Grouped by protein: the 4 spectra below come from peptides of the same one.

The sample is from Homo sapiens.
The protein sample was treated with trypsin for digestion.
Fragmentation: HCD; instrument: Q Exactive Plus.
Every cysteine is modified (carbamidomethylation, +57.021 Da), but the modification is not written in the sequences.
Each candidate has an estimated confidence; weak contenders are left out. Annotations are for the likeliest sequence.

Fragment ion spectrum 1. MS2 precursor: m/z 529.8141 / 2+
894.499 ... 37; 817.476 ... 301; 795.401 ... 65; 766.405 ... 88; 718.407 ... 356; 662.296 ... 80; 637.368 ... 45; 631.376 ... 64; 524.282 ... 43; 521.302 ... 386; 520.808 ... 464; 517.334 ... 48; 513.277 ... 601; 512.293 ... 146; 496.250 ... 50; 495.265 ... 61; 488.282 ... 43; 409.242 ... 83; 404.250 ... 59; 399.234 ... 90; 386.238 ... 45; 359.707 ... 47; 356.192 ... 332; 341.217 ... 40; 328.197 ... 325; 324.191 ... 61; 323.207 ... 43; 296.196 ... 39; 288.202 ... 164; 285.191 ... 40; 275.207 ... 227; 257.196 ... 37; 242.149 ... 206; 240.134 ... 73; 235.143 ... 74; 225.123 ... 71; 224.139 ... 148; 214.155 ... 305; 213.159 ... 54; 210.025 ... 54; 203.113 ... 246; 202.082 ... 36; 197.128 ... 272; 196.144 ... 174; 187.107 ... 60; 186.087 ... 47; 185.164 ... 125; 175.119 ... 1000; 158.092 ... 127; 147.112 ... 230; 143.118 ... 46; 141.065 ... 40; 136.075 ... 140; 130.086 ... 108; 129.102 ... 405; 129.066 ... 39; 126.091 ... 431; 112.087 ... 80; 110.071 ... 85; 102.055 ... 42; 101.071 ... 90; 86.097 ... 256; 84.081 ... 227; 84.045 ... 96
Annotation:
84.045	E-H2O immonium
84.081	K-NH3 immonium
86.097	L/I immonium
101.071	a(1)
102.055	E immonium
129.102	y(1)-H2O
130.086	y(1)-NH3
147.112	y(1)
214.155	a(2)
224.139	b(2)-H2O
225.123	b(2)-NH3
242.149	b(2)
257.196	y(2)-H2O
275.207	y(2)
323.207	b(3)-H2O
324.191	b(3)-NH3
341.217	b(3)
359.707	y(6)²⁺
386.238	y(3)-H2O
404.250	y(3)
409.242	y(7)²⁺
517.334	y(4)
520.808	p-H2O²⁺
521.302	p-NH3²⁺
524.282	b(5)-H2O
631.376	y(5)
637.368	b(6)-H2O
718.407	y(6)
766.405	b(7)-H2O
817.476	y(7)
894.499	b(8)-H2O
Top hit: QLVSNLEKK, probability 99%

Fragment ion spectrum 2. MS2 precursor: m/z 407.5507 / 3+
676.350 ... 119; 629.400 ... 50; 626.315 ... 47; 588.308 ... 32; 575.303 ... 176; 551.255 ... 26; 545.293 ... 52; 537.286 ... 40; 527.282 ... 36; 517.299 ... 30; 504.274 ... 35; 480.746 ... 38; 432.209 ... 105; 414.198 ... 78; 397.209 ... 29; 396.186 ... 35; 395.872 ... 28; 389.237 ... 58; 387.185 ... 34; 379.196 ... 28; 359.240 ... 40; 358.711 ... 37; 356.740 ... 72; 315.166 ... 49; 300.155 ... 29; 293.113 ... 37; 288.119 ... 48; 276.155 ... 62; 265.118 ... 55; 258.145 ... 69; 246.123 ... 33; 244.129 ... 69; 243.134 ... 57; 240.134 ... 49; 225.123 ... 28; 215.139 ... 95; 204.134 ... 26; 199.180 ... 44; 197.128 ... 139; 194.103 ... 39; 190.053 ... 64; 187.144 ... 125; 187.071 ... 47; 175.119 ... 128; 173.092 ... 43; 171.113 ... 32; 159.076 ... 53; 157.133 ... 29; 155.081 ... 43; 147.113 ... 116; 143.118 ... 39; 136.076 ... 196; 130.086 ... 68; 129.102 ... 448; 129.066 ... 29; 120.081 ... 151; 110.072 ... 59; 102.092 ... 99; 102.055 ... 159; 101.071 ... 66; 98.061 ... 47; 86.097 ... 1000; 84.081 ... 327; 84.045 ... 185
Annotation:
84.045	E-H2O immonium
84.081	K-NH3 immonium
86.097	L/I immonium
102.055	E immonium
129.102	y(1)-H2O
130.086	y(1)-NH3
147.113	y(1)
173.092	b(3)²⁺
244.129	b(2)
258.145	y(2)-H2O
276.155	y(2)
288.119	internal TGE
300.155	internal GEL
389.237	y(3)
414.198	b(4)-H2O
432.209	b(4)
480.746	y(9)-NH3²⁺
517.299	a(5)
527.282	b(5)-H2O
545.293	b(5)
575.303	y(5)
676.350	y(6)
Top hit: KDTSITGELEK, probability 99%

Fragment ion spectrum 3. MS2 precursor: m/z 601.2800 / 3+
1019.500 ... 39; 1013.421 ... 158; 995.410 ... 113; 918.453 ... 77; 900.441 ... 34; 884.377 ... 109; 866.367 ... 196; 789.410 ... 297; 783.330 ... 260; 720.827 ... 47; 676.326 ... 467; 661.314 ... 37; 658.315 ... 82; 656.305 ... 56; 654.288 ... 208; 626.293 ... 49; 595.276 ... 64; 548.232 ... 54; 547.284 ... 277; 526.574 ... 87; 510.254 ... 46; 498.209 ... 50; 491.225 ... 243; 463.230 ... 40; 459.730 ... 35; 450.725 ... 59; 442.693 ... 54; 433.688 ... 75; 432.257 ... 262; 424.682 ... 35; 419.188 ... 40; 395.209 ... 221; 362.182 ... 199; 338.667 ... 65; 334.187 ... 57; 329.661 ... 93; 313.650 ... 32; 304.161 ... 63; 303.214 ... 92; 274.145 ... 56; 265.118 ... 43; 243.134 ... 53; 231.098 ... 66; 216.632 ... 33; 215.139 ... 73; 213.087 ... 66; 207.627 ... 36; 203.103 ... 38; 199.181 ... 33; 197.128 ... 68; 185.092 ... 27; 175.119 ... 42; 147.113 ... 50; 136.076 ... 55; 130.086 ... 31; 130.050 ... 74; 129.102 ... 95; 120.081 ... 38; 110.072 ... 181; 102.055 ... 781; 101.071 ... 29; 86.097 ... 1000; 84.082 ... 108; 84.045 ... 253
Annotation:
84.045	a(1)
84.082	K-NH3 immonium
86.097	L/I immonium
101.071	Q immonium
102.055	E immonium
110.072	H immonium
129.102	y(1)-H2O
130.086	y(1)-NH3
136.076	Y immonium
147.113	y(1)
197.128	a(2)
203.103	internal ET-CO
207.627	y(3)-H2O²⁺
213.087	internal ET-H2O
215.139	internal EL-CO
216.632	y(3)²⁺
231.098	internal ET
243.134	internal EL
274.145	y(4)²⁺
303.214	y(2)
329.661	y(5)-H2O²⁺
334.187	a(3)
338.667	y(5)²⁺
362.182	b(3)
395.209	y(6)²⁺
432.257	y(3)
433.688	b(7)-H2O²⁺
442.693	b(7)²⁺
450.725	y(7)-H2O²⁺
459.730	y(7)²⁺
463.230	a(4)
491.225	b(4)
498.209	b(8)-H2O²⁺
510.254	y(8)²⁺
526.574	y(12)³⁺
547.284	y(4)
595.276	p-H2O³⁺
626.293	a(5)
654.288	b(5)
656.305	y(10)²⁺
658.315	y(5)-H2O
676.326	y(5)
720.827	y(11)²⁺
783.330	b(6)
789.410	y(6)
866.367	b(7)-H2O
884.377	b(7)
900.441	y(7)-H2O
918.453	y(7)
995.410	b(8)-H2O
1013.421	b(8)
1019.500	y(8)
Top hit: (-17.03)-QLHEYETELEDERK, probability 99%

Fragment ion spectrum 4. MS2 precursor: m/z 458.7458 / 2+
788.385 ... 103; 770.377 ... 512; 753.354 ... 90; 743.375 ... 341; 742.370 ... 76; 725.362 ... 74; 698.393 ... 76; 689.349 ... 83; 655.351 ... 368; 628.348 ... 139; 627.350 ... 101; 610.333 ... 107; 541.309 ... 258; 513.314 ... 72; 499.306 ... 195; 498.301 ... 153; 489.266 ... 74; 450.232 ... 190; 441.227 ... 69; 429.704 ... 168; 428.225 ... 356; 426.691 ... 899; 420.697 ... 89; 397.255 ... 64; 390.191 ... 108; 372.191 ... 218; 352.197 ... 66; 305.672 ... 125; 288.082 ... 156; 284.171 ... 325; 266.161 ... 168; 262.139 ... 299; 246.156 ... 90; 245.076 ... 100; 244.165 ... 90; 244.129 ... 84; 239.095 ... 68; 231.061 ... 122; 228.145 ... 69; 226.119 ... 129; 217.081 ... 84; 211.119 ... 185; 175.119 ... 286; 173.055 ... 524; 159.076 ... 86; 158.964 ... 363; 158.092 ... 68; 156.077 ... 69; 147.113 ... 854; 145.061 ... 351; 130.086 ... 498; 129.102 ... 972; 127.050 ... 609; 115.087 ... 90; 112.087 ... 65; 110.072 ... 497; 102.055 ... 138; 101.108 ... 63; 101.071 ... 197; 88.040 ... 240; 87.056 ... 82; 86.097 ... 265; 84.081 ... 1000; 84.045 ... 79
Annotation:
84.045	E-H2O immonium
84.081	K-NH3 immonium
86.097	L/I immonium
87.056	N immonium
88.040	D immonium
101.108	K immonium
102.055	E immonium
112.087	R-NH3 immonium
129.102	y(1)-H2O
130.086	y(1)-NH3
147.113	y(1)
211.119	b(2)-NH3
228.145	b(2)
244.129	y(2)-H2O
262.139	y(2)
428.225	b(4)
450.232	p-NH3²⁺
489.266	y(4)
513.314	a(5)
541.309	b(5)
655.351	b(6)
689.349	y(6)
753.354	b(7)-NH3
770.377	b(7)
Top hit: ARAELNDK, probability 99%
Further peaks fit a co-eluting peptide: GDDETLHK, charge 2, m/z 457.71; its peaks: b(2) 173.055, y(2) 284.171, b(3) 288.082, y(3) 397.255, y(4) 498.301, y(6) 742.370

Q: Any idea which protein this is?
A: Myosin-11 (MYH11, P35749).